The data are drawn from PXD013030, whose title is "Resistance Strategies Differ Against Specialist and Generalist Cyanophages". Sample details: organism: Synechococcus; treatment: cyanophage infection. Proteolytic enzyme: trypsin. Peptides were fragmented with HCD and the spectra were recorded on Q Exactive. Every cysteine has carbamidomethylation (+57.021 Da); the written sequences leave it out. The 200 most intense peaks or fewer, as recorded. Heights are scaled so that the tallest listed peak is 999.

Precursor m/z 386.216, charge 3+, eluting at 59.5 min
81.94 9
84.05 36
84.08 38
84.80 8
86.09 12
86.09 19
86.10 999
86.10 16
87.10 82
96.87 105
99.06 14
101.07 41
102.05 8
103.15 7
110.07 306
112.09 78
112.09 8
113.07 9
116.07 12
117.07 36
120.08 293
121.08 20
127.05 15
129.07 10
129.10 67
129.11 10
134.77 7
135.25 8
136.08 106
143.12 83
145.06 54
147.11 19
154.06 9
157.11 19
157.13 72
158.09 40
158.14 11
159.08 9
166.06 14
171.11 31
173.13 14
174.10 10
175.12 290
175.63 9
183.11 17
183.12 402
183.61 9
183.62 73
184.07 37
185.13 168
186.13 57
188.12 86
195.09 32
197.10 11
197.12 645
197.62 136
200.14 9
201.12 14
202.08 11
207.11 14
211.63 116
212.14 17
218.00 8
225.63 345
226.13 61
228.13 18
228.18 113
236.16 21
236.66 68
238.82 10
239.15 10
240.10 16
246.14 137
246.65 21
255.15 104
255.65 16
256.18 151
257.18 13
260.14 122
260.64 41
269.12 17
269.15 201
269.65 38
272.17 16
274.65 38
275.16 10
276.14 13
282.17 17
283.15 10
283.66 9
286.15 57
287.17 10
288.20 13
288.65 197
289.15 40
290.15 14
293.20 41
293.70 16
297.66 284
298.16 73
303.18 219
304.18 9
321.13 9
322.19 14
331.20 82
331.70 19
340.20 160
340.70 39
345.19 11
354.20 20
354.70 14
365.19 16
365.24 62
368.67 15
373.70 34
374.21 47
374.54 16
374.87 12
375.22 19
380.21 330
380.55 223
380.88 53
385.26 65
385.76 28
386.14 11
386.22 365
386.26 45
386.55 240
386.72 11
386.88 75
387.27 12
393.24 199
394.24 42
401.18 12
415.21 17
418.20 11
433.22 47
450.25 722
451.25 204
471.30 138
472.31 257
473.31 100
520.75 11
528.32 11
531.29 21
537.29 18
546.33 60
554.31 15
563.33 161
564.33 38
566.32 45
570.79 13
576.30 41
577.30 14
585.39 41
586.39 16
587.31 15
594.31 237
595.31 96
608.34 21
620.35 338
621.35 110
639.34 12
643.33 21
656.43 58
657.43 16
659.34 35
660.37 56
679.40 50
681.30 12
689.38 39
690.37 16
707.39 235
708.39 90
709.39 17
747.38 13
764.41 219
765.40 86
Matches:
- RVHGSGLFQR: 99%
Mods: none | Formula: C50H81N19O13 | Calculated monoisotopic mass: 1155.6261 Da | Share of listed intensity explained: 69% | Cleavages seen: 8 of 9 | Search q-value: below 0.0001 | Measured neutral mass: 1155.626 Da | Residues the ladder does not order: R1-V2
Ion assignments:
- 86.10: immonium L/I
- 450.25: y3
- 197.12: b3^2
- 386.22: prec^3
- 225.63: b4^2
- 620.35: y5
- 380.21: prec-H2O^3
- 110.07: immonium H
- 120.08: b2-NH3^2
- 175.12: y1
- 297.66: b6^2
- 386.55: prec^3 isotope
- 594.31: b6
- 380.55: prec-H2O^3 isotope
- 764.41: y7
- 303.18: y2
- 451.25: y3 isotope
- 269.15: b5^2
- 393.24: b3
- 288.65: b6-H2O^2
- 563.33: y4
- 256.18: b2
- 197.62: b3^2 isotope
- 260.14: b5-H2O^2
- 228.18: a2
- 621.35: y5 isotope
- 595.31: b6 isotope
- 188.12: b3-H2O^2
- 765.40: y7 isotope
- 143.12: internal GL-CO
- 87.10: immonium L/I isotope
- 112.09: immonium R-NH3
- 386.88: prec^3 2nd isotope
- 298.16: b6^2 isotope
- 365.24: a3
- 226.13: b4^2 isotope
- 286.15: y2-NH3
- 145.06: internal GS
- 380.88: prec-H2O^3 2nd isotope
- 433.22: y3-NH3
- 566.32: a6
- 394.24: b3 isotope
- 576.30: b6-H2O
- 101.07: immonium Q
- 260.64: b5-H2O^2 isotope
- 158.09: y1-NH3
- 289.15: b6-H2O^2 isotope
- 564.33: y4 isotope
- 269.65: b5^2 isotope
- 184.07: internal GSG-H2O
- 84.05: immonium Q-NH3
- 117.07: internal GS-CO
- 373.70: y7-H2O^2
- 195.09: internal HG
- 171.11: internal GL
- 354.20: b7^2
- 157.11: y1-H2O
- 375.22: b3-H2O
- 537.29: b5
- 282.17: y4^2
- 127.05: internal GS-H2O
- 354.70: b7^2 isotope
- 747.38: y7-NH3
- 257.18: b2 isotope
- 276.14: internal FQ
- 202.08: internal GSG
- 239.15: b2-NH3
- 129.11: a1
- 304.18: y2 isotope